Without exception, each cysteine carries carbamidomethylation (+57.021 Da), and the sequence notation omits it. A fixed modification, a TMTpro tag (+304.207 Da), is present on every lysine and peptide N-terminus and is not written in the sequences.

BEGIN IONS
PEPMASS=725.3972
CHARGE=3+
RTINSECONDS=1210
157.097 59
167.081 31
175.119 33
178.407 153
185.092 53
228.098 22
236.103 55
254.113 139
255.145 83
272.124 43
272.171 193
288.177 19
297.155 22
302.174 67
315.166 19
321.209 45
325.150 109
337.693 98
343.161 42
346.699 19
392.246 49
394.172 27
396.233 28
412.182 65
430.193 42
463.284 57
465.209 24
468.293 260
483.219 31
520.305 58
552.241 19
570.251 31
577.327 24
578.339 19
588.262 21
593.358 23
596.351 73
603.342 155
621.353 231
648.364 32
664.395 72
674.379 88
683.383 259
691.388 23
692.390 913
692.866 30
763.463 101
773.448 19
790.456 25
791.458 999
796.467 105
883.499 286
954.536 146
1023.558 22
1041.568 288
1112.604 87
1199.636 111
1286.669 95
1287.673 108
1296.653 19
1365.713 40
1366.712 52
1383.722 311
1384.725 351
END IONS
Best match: SAGTAVPSSASASLSQPVPR (confidence 99%)
Mods: only the fixed ones; Calculated monoisotopic mass: 2173.1664 Da; Mass error: +1.6 ppm; Cleavages seen: 18 of 19; Neutral mass: 2173.170 Da; Peptide ends: one end was not made by the enzyme; Residues whose order the peaks leave open: P17-V18
Fragment annotation: 175.119: y1; 272.171: y2; 468.293: y4; 596.351: y5; 683.383: y6; 796.467: y7; 883.499: y8; 954.536: y9; 1041.568: y10; 1112.604: y11; 1199.636: y12; 1286.669: y13; 1383.722: y14; 392.246: b1; 463.284: b2; 520.305: b3; 621.353: b4; 692.390: b5; 791.458: b6; 255.145: y2-NH3; 1023.558: y10-H2O; 1365.713: y14-H2O; 603.342: b4-H2O; 674.379: b5-H2O; 773.448: b6-H2O; 593.358: a4; 664.395: a5; 763.463: a6; 157.097: PS-CO internal; 167.081: PS-H2O internal; 185.092: PS internal; 254.113: PSS-H2O internal; 272.124: PSS internal; 343.161: PSSA internal; 430.193: PSSAS internal; 1287.673: y13 M+1; 1366.712: y14-H2O M+1; 1384.725: y14 M+1

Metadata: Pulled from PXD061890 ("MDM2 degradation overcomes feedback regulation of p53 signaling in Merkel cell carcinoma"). Organism: Homo sapiens. The study tests whether degrading MDM2 (KTX-049, KT-253) activates p53 more potently than inhibiting it (DS-3032) in Merkel cell carcinoma. In this dataset, virus-positive MCC cell lines MKL-1 and WaGa were treated in triplicate with DMSO, KTX-049 or DS-3032 for 1 or 24 h. Their proteomes were profiled by TMT multiplexing, with each run being one fraction of a cell-line plex. The sample was digested using trypsin. The fragmentation method was HCD, and the measurements were made on Orbitrap Fusion Lumos.